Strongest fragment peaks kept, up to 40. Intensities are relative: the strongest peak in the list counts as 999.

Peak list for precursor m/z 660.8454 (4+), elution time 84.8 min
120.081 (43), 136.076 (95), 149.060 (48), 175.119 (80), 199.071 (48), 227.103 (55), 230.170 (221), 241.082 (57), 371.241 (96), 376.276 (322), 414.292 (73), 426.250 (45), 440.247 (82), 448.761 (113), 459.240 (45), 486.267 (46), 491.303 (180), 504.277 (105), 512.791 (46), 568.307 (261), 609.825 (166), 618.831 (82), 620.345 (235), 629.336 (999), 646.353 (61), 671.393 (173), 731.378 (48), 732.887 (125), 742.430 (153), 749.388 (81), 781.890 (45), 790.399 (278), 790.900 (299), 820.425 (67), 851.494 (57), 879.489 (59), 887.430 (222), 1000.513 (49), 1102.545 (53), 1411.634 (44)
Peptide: [TMT6plex]-ALQEAHQQTLDDLQAEEDK[TMT6plex]
Match confidence: confident
Molecular formula: C106[13C]8H184N28[15N]2O41 | Theoretical neutral mass: 2639.3444 Da
Labelled peaks: cleaved tag (230.17) | y1 (376.28) | b2 (414.29) | b6++ (440.25) | y2 (491.30) | b7++ (504.28) | b8++ (568.31) | b9-H2O++ (609.83) | b9++ (618.83) | y3 (620.35) | b4 (671.39) | y4-H2O (731.38) | b11++ (732.89) | b5 (742.43) | y4 (749.39) | b12-NH3++ (781.89) | b12++ (790.40) | b12++ 13C (790.90) | y5 (820.43) | a6 (851.49) | b6 (879.49)

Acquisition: The biological material was derived from Mus musculus. Experimental condition: material: spinal cord, Triton X-100 insoluble fraction; extract: 0.5% Triton X-100 insoluble fraction. Digestion was done with trypsin. Spectra were acquired on Orbitrap Fusion Lumos.